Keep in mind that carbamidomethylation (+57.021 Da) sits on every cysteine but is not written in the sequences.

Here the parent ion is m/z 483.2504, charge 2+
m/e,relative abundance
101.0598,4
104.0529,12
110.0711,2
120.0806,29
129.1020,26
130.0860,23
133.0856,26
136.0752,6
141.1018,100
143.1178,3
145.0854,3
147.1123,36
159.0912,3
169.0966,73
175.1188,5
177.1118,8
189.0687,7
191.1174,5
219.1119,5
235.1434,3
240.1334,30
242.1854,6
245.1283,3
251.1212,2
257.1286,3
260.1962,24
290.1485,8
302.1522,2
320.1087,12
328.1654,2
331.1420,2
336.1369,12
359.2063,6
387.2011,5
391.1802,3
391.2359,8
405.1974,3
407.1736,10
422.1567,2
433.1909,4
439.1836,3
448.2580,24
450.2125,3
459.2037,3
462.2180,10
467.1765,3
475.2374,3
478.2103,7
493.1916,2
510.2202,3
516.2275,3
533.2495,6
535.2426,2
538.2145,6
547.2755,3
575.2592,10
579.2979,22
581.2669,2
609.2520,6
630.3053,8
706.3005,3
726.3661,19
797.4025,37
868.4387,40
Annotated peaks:
y1	147.1123
y2	260.1962
y3	391.2359
y4	448.2580
y5	579.2979
y5++	290.1485
y6	726.3661
y7	797.4025
y8	868.4387
b2	169.0966
b3	240.1334
b4	387.2011
b6	575.2592
b7	706.3005
y1-H2O	129.1020
y1-NH3	130.0860
y2-H2O	242.1854
a2	141.1018
a4	359.2063
internal MG	189.0687
internal AF-CO	191.1174
internal AF	219.1119
internal GML	302.1522
internal MGM	320.1087
internal FMG	336.1369
internal AFMG	407.1736
internal MGML	433.1909
internal FMGM	467.1765
M immonium	104.0529
F immonium	120.0806
Call: PAAFMGMLK
Match probability: 0.99
PTMs: none | Elemental formula: C44H72N10O10S2 | Theoretical neutral mass: 964.4874 Da | Error: -1.2 ppm | Measured neutral mass: 964.486 Da | Order not fixed by the main ion series: none

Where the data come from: This one is from Homo sapiens. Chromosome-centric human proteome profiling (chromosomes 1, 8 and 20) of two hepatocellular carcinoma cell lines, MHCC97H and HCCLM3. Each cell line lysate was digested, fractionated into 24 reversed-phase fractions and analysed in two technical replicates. Experimental condition: run type: fraction series; strain: HCCLM3; material: cells; health: hepatocellular carcinoma; method: Q Exactive, data-dependent LC-MS/MS. Fragmentation | HCD.